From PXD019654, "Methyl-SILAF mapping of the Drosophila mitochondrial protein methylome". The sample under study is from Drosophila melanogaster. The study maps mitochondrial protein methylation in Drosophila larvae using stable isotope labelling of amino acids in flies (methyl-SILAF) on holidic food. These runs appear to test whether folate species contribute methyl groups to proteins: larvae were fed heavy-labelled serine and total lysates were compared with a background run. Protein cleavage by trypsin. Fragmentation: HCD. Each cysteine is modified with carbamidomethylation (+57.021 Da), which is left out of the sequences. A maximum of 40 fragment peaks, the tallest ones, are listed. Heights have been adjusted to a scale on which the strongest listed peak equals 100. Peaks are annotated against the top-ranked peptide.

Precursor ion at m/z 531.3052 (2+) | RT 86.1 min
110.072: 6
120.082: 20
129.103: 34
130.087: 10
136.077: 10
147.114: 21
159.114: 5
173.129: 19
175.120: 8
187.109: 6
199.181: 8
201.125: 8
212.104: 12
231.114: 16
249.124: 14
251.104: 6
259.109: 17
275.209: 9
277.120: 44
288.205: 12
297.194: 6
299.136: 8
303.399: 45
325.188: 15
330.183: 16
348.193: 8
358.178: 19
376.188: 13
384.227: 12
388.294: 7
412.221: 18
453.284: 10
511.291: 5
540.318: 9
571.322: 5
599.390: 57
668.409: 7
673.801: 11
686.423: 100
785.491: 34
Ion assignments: 147.114 y1 +K; 275.209 y2 +K; 388.294 y3 +L; 599.390 y5 +PN; 686.423 y6 +S; 785.491 y7 +V; 277.120 b2 +(fo)-FT; 376.188 b3 +V; 129.103 y1-H2O; 130.087 y1-NH3; 668.409 y6-H2O; 259.109 b2-H2O; 358.178 b3-H2O; 249.124 a2; 348.193 a3; 159.114 int. VS-CO; 173.129 int. TV-CO; 187.109 int. VS; 201.125 int. TV; 212.104 int. PN; 299.136 int. SPN; 325.188 int. PNL; 412.221 int. SPNL; 453.284 int. PNLK; 120.082 F immonium
Rank 1: (fo)-FTVSPNLKK (80%); something unlisted (20%)
Observed mass: 1060.596 Da